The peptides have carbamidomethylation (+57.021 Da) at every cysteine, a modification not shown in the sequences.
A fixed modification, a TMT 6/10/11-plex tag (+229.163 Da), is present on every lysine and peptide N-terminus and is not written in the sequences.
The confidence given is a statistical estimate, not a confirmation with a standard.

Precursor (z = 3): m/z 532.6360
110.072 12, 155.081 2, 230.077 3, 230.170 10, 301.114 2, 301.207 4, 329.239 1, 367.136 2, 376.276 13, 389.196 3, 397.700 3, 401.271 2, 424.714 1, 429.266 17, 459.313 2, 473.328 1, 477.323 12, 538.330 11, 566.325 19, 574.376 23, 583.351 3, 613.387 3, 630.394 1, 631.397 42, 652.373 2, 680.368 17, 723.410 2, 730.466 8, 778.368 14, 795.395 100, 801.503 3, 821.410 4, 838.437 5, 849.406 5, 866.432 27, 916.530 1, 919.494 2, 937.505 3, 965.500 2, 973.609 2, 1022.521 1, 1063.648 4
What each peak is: imm(H) 110.07; int. GP 155.08; int. ND 230.08; intact tag 230.17; int. NDA 301.11; b1 301.21; int. HND 367.14; y1 376.28; b5-18(2+) 389.20; a2 401.27; b6-18(2+) 424.71; b2 429.27; y2-18 459.31; y2 477.32; a3 538.33; b3 566.33; y3 574.38; y4-18 613.39; y4 631.40; a4 652.37; b4 680.37; y5 730.47; b5-17 778.37; b5 795.40; y6 801.50; a6 838.44; b6-17 849.41; b6 866.43; y7 916.53; a7 937.51; b7 965.50; b8 1022.52
Putative peptide: AQHNDAVGPTK
Chance of being right: 0.99
Next best: nothing close
Mods: only the fixed ones
Molecular formula: C63[13C]8H116N18[15N]2O21
Calculated monoisotopic mass: 1594.8833 Da
Error: +1.8 ppm
Explained intensity: 94%
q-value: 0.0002
Protein: NAD-specific glutamate dehydrogenase (gluD, Q99VD0)
Organism: Staphylococcus aureus
Measured neutral mass: 1594.886 Da

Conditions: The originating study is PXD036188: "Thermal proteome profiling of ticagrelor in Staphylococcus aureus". Sample from Staphylococcus aureus. Experimental condition: tmt mix: ticagrelor doses and temperatures (2D thermal proteome profiling). The peptides come from proteins digested with trypsin. Tandem mass spectra were obtained on Q Exactive.